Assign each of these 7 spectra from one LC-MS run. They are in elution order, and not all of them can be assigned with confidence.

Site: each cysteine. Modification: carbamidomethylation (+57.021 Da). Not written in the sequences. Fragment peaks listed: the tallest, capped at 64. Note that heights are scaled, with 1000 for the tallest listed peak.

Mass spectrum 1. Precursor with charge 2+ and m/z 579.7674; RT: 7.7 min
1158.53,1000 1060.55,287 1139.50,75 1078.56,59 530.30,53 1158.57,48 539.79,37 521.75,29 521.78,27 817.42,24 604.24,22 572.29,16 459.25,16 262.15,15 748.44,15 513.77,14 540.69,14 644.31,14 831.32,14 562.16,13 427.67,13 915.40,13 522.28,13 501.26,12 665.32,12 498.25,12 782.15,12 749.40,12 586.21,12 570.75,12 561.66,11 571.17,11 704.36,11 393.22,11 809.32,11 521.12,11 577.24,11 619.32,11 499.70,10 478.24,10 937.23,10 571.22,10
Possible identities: {"SRS(ph)TNTAVSR": "20%", "SRSTNT(ph)AVSR": "15%", "SRST(ph)NTAVSR": "15%", "SRSTNTAVS(ph)R": "5%"}
Labelled peaks (top candidate):
1158.53,1000(p) 1060.55,287(unknown) 1139.50,75(unknown) 1078.56,59(unknown) 530.30,53(unknown) 1158.57,48(unknown) 539.79,37(unknown) 521.75,29(unknown) 521.78,27(unknown) 817.42,24(y8-H3PO4) 604.24,22(unknown) 572.29,16(unknown) 459.25,16(unknown) 262.15,15(y2) 748.44,15(unknown) 513.77,14(unknown) 540.69,14(unknown) 644.31,14(unknown) 831.32,14(unknown) 562.16,13(unknown) 427.67,13(unknown) 915.40,13(y8) 522.28,13(unknown) 501.26,12(unknown) 665.32,12(unknown) 498.25,12(unknown) 782.15,12(unknown) 749.40,12(unknown) 586.21,12(unknown) 570.75,12(unknown) 561.66,11(unknown) 571.17,11(unknown) 704.36,11(unknown) 393.22,11(unknown) 809.32,11(unknown) 521.12,11(unknown) 577.24,11(unknown) 619.32,11(unknown) 499.70,10(unknown) 478.24,10(unknown) 937.23,10(unknown) 571.22,10(unknown)

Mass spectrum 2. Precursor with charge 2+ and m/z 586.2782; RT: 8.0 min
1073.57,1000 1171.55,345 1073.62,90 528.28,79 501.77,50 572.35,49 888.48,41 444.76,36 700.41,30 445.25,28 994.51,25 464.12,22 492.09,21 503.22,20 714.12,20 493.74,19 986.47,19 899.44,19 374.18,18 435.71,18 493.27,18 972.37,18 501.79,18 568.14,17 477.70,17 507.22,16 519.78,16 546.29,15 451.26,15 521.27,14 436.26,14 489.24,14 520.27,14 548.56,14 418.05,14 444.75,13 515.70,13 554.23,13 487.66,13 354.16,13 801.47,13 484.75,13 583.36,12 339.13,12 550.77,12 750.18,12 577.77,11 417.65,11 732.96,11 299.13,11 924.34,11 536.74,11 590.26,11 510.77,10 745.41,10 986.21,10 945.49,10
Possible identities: {"ANSTQSRLS(ph)K": "55%", "ANSTQS(ph)RLSK": "35%"}
From protein: WD repeat-containing protein 20 (WDR20, Q8TBZ3); Organism: Homo sapiens
Labelled peaks (top candidate):
1073.57,1000(unknown) 1171.55,345(p) 1073.62,90(unknown) 528.28,79(unknown) 501.77,50(y9-H3PO4++) 572.35,49(y5-H3PO4) 888.48,41(y8-H3PO4) 444.76,36(unknown) 700.41,30(y6-H3PO4) 445.25,28(unknown) 994.51,25(unknown) 464.12,22(unknown) 492.09,21(unknown) 503.22,20(unknown) 714.12,20(unknown) 493.74,19(y8++) 986.47,19(y8) 899.44,19(y7) 374.18,18(unknown) 435.71,18(unknown) 493.27,18(unknown) 972.37,18(unknown) 501.79,18(unknown) 568.14,17(unknown) 477.70,17(unknown) 507.22,16(unknown) 519.78,16(unknown) 546.29,15(unknown) 451.26,15(unknown) 521.27,14(unknown) 436.26,14(unknown) 489.24,14(unknown) 520.27,14(unknown) 548.56,14(unknown) 418.05,14(unknown) 444.75,13(y8-H3PO4++) 515.70,13(unknown) 554.23,13(unknown) 487.66,13(unknown) 354.16,13(unknown) 801.47,13(y7-H3PO4) 484.75,13(unknown) 583.36,12(unknown) 339.13,12(unknown) 550.77,12(y9++) 750.18,12(unknown) 577.77,11(p-NH3++) 417.65,11(unknown) 732.96,11(unknown) 299.13,11(unknown) 924.34,11(unknown) 536.74,11(unknown) 590.26,11(unknown) 510.77,10(unknown) 745.41,10(unknown) 986.21,10(unknown) 945.49,10(unknown)

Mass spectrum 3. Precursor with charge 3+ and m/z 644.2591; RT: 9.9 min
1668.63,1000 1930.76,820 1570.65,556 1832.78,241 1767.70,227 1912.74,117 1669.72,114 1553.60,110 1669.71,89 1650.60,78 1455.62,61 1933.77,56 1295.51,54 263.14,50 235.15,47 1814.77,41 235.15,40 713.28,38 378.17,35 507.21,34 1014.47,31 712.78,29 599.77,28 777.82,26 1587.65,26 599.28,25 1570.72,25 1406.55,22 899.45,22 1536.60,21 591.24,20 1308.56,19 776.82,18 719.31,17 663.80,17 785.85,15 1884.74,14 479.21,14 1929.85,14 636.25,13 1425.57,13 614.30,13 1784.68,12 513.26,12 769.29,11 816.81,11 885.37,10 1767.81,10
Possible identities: {"YVDTYKY(ph)LEEEY(ph)R": "65%", "YVDTY(ph)KYLEEEY(ph)R": "15%", "YVDTY(ph)KY(ph)LEEEYR": "10%"}
From protein: Lysosomal-trafficking regulator (LYST, Q99698); Organism: Homo sapiens
Labelled peaks (top candidate):
1668.63,1000(y11) 1930.76,820(p) 1570.65,556(unknown) 1832.78,241(unknown) 1767.70,227(y12) 1912.74,117(unknown) 1669.72,114(unknown) 1553.60,110(y10) 1669.71,89(unknown) 1650.60,78(y11-H2O) 1455.62,61(unknown) 1933.77,56(unknown) 1295.51,54(unknown) 263.14,50(b2) 235.15,47(a2) 1814.77,41(unknown) 235.15,40(unknown) 713.28,38(unknown) 378.17,35(b3) 507.21,34(b7++) 1014.47,31(unknown) 712.78,29(unknown) 599.77,28(unknown) 777.82,26(unknown) 1587.65,26(unknown) 599.28,25(unknown) 1570.72,25(unknown) 1406.55,22(unknown) 899.45,22(unknown) 1536.60,21(unknown) 591.24,20(unknown) 1308.56,19(unknown) 776.82,18(unknown) 719.31,17(unknown) 663.80,17(unknown) 785.85,15(unknown) 1884.74,14(unknown) 479.21,14(b4) 1929.85,14(unknown) 636.25,13(unknown) 1425.57,13(unknown) 614.30,13(unknown) 1784.68,12(unknown) 513.26,12(unknown) 769.29,11(unknown) 816.81,11(unknown) 885.37,10(unknown) 1767.81,10(unknown)

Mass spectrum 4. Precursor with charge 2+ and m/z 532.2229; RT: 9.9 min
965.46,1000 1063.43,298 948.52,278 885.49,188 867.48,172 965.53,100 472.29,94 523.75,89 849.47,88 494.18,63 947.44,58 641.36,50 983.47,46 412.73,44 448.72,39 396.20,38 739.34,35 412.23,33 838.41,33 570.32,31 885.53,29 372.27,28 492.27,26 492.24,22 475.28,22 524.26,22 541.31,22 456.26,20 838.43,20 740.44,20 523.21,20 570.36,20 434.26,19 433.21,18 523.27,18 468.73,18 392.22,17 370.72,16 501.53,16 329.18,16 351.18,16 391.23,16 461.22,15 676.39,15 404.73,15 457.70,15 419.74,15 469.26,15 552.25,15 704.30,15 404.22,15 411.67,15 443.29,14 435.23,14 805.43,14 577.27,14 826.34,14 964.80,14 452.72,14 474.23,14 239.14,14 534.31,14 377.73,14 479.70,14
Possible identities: {"S(ph)RTS(ph)PVTR": "80%"}
Labelled peaks:
965.46,1000(unknown) 1063.43,298(p) 948.52,278(unknown) 885.49,188(unknown) 867.48,172(unknown) 965.53,100(unknown) 472.29,94(y4) 523.75,89(unknown) 849.47,88(unknown) 494.18,63(b4-H3PO4) 947.44,58(unknown) 641.36,50(unknown) 983.47,46(unknown) 412.73,44(unknown) 448.72,39(y7++) 396.20,38(unknown) 739.34,35(unknown) 412.23,33(unknown) 838.41,33(unknown) 570.32,31(unknown) 885.53,29(unknown) 372.27,28(unknown) 492.27,26(unknown) 492.24,22(unknown) 475.28,22(unknown) 524.26,22(unknown) 541.31,22(y5-H3PO4) 456.26,20(unknown) 838.43,20(unknown) 740.44,20(unknown) 523.21,20(p-H2O++) 570.36,20(unknown) 434.26,19(unknown) 433.21,18(unknown) 523.27,18(unknown) 468.73,18(unknown) 392.22,17(unknown) 370.72,16(unknown) 501.53,16(unknown) 329.18,16(unknown) 351.18,16(unknown) 391.23,16(unknown) 461.22,15(unknown) 676.39,15(unknown) 404.73,15(unknown) 457.70,15(unknown) 419.74,15(unknown) 469.26,15(unknown) 552.25,15(unknown) 704.30,15(unknown) 404.22,15(unknown) 411.67,15(unknown) 443.29,14(unknown) 435.23,14(unknown) 805.43,14(unknown) 577.27,14(unknown) 826.34,14(unknown) 964.80,14(unknown) 452.72,14(unknown) 474.23,14(unknown) 239.14,14(unknown) 534.31,14(unknown) 377.73,14(unknown) 479.70,14(unknown)

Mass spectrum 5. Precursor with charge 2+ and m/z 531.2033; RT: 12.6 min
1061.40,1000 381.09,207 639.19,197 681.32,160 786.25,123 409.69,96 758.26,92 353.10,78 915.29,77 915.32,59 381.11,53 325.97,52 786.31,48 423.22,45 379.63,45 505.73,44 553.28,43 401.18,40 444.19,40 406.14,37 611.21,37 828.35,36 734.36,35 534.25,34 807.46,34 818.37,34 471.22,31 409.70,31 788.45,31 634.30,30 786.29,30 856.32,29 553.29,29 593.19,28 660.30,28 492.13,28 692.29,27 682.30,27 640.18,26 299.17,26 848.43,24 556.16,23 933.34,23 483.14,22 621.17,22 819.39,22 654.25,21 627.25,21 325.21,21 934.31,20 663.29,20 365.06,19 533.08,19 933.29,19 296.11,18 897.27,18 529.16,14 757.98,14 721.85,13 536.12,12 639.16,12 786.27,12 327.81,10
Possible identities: {"Y(ph)HEEFEK": "99%"}
Share of listed intensity explained: 63%; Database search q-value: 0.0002; From protein: LIM and SH3 domain protein 1 (LASP1, Q14847); Organism: Homo sapiens
Labelled peaks:
1061.40,1000(p) 381.09,207(b2) 639.19,197(b4) 681.32,160(y5) 786.25,123(b5) 409.69,96(y6++) 758.26,92(a5) 353.10,78(a2) 915.29,77(b6) 915.32,59(unknown) 381.11,53(unknown) 325.97,52(unknown) 786.31,48(unknown) 423.22,45(y3) 379.63,45(unknown) 505.73,44(unknown) 553.28,43(unknown) 401.18,40(unknown) 444.19,40(unknown) 406.14,37(unknown) 611.21,37(unknown) 828.35,36(unknown) 734.36,35(unknown) 534.25,34(y4-H2O) 807.46,34(unknown) 818.37,34(y6) 471.22,31(unknown) 409.70,31(unknown) 788.45,31(unknown) 634.30,30(unknown) 786.29,30(unknown) 856.32,29(unknown) 553.29,29(unknown) 593.19,28(unknown) 660.30,28(unknown) 492.13,28(b3-H2O) 692.29,27(unknown) 682.30,27(unknown) 640.18,26(unknown) 299.17,26(unknown) 848.43,24(unknown) 556.16,23(unknown) 933.34,23(unknown) 483.14,22(unknown) 621.17,22(b4-H2O) 819.39,22(unknown) 654.25,21(unknown) 627.25,21(unknown) 325.21,21(unknown) 934.31,20(unknown) 663.29,20(y5-H2O) 365.06,19(unknown) 533.08,19(unknown) 933.29,19(unknown) 296.11,18(unknown) 897.27,18(b6-H2O) 529.16,14(unknown) 757.98,14(unknown) 721.85,13(unknown) 536.12,12(unknown) 639.16,12(unknown) 786.27,12(unknown) 327.81,10(unknown)

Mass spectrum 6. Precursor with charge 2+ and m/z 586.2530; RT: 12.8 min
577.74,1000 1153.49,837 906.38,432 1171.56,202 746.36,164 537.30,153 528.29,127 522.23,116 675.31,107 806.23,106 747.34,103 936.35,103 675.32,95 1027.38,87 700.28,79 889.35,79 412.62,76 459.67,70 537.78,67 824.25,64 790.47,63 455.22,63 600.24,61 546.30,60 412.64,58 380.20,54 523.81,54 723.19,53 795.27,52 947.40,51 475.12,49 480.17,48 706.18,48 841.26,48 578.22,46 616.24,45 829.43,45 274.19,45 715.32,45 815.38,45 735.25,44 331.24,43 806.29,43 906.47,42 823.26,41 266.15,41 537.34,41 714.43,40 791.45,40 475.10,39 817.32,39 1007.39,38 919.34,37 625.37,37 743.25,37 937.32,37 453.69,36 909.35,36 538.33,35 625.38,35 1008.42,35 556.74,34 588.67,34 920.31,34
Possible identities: {"QHCAY(ph)TIAK": "99%"}
Share of listed intensity explained: 42%; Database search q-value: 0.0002; From protein: Hydroxysteroid dehydrogenase-like protein 2 (HSDL2, Q6YN16); Organism: Homo sapiens
Labelled peaks:
577.74,1000(p-NH3++) 1153.49,837(unknown) 906.38,432(y7) 1171.56,202(unknown) 746.36,164(y6) 537.30,153(unknown) 528.29,127(unknown) 522.23,116(y8++) 675.31,107(y5) 806.23,106(unknown) 747.34,103(unknown) 936.35,103(b7-H2O) 675.32,95(unknown) 1027.38,87(unknown) 700.28,79(unknown) 889.35,79(y7-NH3) 412.62,76(b6-NH3++) 459.67,70(unknown) 537.78,67(unknown) 824.25,64(b6-NH3) 790.47,63(unknown) 455.22,63(unknown) 600.24,61(unknown) 546.30,60(unknown) 412.64,58(unknown) 380.20,54(unknown) 523.81,54(unknown) 723.19,53(b5-NH3) 795.27,52(unknown) 947.40,51(unknown) 475.12,49(unknown) 480.17,48(b4-NH3) 706.18,48(unknown) 841.26,48(b6) 578.22,46(unknown) 616.24,45(unknown) 829.43,45(unknown) 274.19,45(unknown) 715.32,45(unknown) 815.38,45(unknown) 735.25,44(unknown) 331.24,43(y3) 806.29,43(unknown) 906.47,42(unknown) 823.26,41(b6-H2O) 266.15,41(unknown) 537.34,41(unknown) 714.43,40(unknown) 791.45,40(unknown) 475.10,39(internal-CAY(ph)) 817.32,39(unknown) 1007.39,38(b8-H2O) 919.34,37(unknown) 625.37,37(unknown) 743.25,37(unknown) 937.32,37(b7-NH3) 453.69,36(y7++) 909.35,36(unknown) 538.33,35(unknown) 625.38,35(unknown) 1008.42,35(unknown) 556.74,34(unknown) 588.67,34(unknown) 920.31,34(unknown)

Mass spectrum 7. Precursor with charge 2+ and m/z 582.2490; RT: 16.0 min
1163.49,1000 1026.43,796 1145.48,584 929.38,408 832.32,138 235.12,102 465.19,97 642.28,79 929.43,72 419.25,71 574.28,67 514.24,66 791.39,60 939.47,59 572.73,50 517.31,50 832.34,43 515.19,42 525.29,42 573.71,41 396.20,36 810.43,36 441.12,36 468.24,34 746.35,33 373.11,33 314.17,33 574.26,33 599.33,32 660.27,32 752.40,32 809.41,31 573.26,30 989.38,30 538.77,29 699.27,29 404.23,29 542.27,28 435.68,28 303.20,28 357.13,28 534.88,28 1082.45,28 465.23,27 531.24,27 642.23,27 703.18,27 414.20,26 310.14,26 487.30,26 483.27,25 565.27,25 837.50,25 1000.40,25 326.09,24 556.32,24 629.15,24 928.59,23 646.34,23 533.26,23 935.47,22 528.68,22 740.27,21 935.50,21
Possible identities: {"HPPGDEIY(ph)R": "99%"}
Share of listed intensity explained: 51%; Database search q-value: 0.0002; From protein: Histone acetyltransferase KAT7 (KAT7, O95251); Organism: Homo sapiens
Labelled peaks:
1163.49,1000(p) 1026.43,796(y8) 1145.48,584(unknown) 929.38,408(y7) 832.32,138(y6) 235.12,102(unknown) 465.19,97(y7++) 642.28,79(unknown) 929.43,72(unknown) 419.25,71(unknown) 574.28,67(unknown) 514.24,66(unknown) 791.39,60(unknown) 939.47,59(unknown) 572.73,50(unknown) 517.31,50(unknown) 832.34,43(unknown) 515.19,42(unknown) 525.29,42(unknown) 573.71,41(unknown) 396.20,36(unknown) 810.43,36(unknown) 441.12,36(unknown) 468.24,34(unknown) 746.35,33(b7) 373.11,33(unknown) 314.17,33(unknown) 574.26,33(unknown) 599.33,32(unknown) 660.27,32(y4) 752.40,32(unknown) 809.41,31(unknown) 573.26,30(unknown) 989.38,30(b8) 538.77,29(unknown) 699.27,29(unknown) 404.23,29(unknown) 542.27,28(unknown) 435.68,28(unknown) 303.20,28(unknown) 357.13,28(unknown) 534.88,28(unknown) 1082.45,28(unknown) 465.23,27(unknown) 531.24,27(y3) 642.23,27(unknown) 703.18,27(unknown) 414.20,26(unknown) 310.14,26(unknown) 487.30,26(unknown) 483.27,25(unknown) 565.27,25(unknown) 837.50,25(unknown) 1000.40,25(unknown) 326.09,24(unknown) 556.32,24(unknown) 629.15,24(unknown) 928.59,23(unknown) 646.34,23(unknown) 533.26,23(p-H3PO4++) 935.47,22(unknown) 528.68,22(unknown) 740.27,21(unknown) 935.50,21(unknown)

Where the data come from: Taxon: Homo sapiens. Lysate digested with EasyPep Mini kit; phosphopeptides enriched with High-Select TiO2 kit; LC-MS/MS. Recorded for this sample: strain: HEK293T; material: cell lysate; extract: TiO2 phosphopeptide enrichment. The protein sample was treated with trypsin for digestion.